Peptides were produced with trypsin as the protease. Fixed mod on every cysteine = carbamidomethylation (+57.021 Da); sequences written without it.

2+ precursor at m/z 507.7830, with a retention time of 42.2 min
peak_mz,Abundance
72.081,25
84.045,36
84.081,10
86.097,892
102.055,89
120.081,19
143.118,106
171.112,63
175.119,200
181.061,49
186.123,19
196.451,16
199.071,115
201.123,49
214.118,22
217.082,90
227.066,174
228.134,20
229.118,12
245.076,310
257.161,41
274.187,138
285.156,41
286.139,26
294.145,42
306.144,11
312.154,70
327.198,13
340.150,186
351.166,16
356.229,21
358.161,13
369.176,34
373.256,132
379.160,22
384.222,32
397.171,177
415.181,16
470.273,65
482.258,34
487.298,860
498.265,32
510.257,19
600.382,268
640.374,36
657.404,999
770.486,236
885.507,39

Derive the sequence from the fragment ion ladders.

Charge 2+ and m/z 507.7830 put the neutral mass of the precursor at 1013.551 Da.

y series, C-terminal end first, starting from the mass of water plus a proton (19.018):
y1 175.119: +156.101 = R
y2 274.187: +99.068 = V
y3 373.256: +99.069 = V
y4 487.298: +114.042 = N
y5 600.382: +113.084 = L/I
y6 657.404: +57.022 = G
y7 770.486: +113.082 = L/I
y8 885.507: +115.021 = D
Step from the last y ion to MH+: 129.05 = E

From the N-terminus, the b series, with one proton (1.007) as its origin:
b2 245.076: +244.069 = a gap that may be D + E, or M(+15.99) + P (this step gives no order)
b3 358.161: +113.085 = L/I
b4 415.181: +57.020 = G

The matching peptide is EDLGINVVR; 1013.551 Da is its calculated mass. The masses do not tell L from I, so that choice is not read from the ladders.

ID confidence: 0.99
Annotation: [(72.081, "imm. V"), (84.045, "imm. E-H2O"), (86.097, "imm. L/I"), (102.055, "a_1"), (143.118, "int. LG-CO"), (171.112, "int. LG"), (175.119, "y_1"), (186.123, "int. NV-CO"), (201.123, "int. DL-CO"), (214.118, "int. NV"), (217.082, "a_2"), (227.066, "b_2-H2O"), (228.134, "int. IN"), (229.118, "int. DL"), (245.076, "b_2"), (257.161, "y_2-NH3"), (274.187, "y_2"), (285.156, "int. GIN"), (286.139, "int. DLG"), (340.150, "b_3-H2O"), (356.229, "y_3-NH3"), (358.161, "b_3"), (373.256, "y_3"), (384.222, "int. GINV"), (397.171, "b_4-H2O"), (415.181, "b_4"), (470.273, "y_4-NH3"), (487.298, "y_4"), (510.257, "b_5-H2O"), (600.382, "y_5"), (640.374, "y_6-NH3"), (657.404, "y_6"), (770.486, "y_7"), (885.507, "y_8")]